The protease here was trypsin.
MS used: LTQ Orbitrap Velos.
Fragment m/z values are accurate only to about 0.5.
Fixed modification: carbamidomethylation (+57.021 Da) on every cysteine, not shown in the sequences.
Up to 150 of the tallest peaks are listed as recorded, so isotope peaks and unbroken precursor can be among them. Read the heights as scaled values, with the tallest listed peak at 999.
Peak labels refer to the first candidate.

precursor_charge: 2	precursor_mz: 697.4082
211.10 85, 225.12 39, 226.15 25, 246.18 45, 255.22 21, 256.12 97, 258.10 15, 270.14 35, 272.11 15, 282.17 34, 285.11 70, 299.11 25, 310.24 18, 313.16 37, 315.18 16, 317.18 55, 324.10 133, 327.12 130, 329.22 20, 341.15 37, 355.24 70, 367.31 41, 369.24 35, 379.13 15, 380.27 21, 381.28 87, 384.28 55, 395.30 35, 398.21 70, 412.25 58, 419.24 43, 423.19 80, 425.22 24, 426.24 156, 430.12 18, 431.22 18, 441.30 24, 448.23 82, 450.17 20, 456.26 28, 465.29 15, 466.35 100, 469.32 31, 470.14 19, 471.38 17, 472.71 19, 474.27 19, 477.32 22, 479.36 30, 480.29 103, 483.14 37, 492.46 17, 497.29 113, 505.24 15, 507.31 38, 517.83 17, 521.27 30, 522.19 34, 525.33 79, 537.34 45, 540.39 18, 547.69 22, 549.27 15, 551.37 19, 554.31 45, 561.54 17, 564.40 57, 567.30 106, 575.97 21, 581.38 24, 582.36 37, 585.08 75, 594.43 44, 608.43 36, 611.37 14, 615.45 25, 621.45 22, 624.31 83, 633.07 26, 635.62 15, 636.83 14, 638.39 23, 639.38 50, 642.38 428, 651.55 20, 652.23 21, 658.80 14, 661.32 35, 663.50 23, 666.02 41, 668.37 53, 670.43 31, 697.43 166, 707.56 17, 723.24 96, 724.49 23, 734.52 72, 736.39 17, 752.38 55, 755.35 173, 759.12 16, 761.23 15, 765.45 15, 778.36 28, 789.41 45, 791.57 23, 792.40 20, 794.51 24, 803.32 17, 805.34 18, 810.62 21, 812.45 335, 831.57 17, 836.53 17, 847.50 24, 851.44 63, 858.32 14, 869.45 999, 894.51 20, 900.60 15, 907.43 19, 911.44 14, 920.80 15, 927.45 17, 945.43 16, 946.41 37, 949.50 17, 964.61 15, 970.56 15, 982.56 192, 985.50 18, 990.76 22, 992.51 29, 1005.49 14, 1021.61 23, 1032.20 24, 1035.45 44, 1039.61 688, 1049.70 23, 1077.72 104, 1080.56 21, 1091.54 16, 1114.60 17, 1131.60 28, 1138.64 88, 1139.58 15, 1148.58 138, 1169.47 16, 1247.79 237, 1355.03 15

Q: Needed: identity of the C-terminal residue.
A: Lysine [K].

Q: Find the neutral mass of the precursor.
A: It comes to 1392.802 Da, via (m/z − 1.00728) × 2.

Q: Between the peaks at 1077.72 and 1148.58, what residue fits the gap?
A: The spacing of 70.86 matches alanine (A), whose residue mass is 71.04.

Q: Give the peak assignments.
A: y9+ at 869.45 | y11+ at 1039.61 | y6+ at 642.38 | y8+ at 812.45 | b14+ at 1247.79 | y10+ at 982.56 | y7+ at 755.35 | b13+ at 1148.58 | a4+ at 327.12 | a6+ at 497.29 | y5-H2O+ at 567.30 | b12+ at 1077.72 | b3+ at 256.12 | y12+ at 1138.64 | y6-H2O+ at 624.31 | y4+ at 448.23 | b6+ at 525.33 | b9-H2O+ at 734.52 | b4+ at 355.24 | y9-H2O+ at 851.44 | b5+ at 412.25 | b7-H2O+ at 564.40 | a5+ at 384.28 | y3+ at 317.18 | b9+ at 752.38 | b8+ at 639.38 | y2+ at 246.18 | b6-H2O+ at 507.31 | b7+ at 582.36 | b10-H2O+ at 791.57 | a9+ at 724.49 | b8-H2O+ at 621.45 | y12+ 13C at 1139.58

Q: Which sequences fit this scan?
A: VGVVGLGGLGHMAVK, probability 99%

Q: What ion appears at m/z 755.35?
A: The peak at m/z 755.35 comes from y7+, that is, the last 7 residues (LGHMAVK), charge 1+.

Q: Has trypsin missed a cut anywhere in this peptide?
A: The peptide contains none.

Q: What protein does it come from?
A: Alcohol dehydrogenase GroES-like domain family protein (CGC20_18380, A0A3Q8IEG7), residues 180 to 194.

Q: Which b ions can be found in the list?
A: b3, b4, b5, b6, b7, b8, b9, b12, b13 and b14.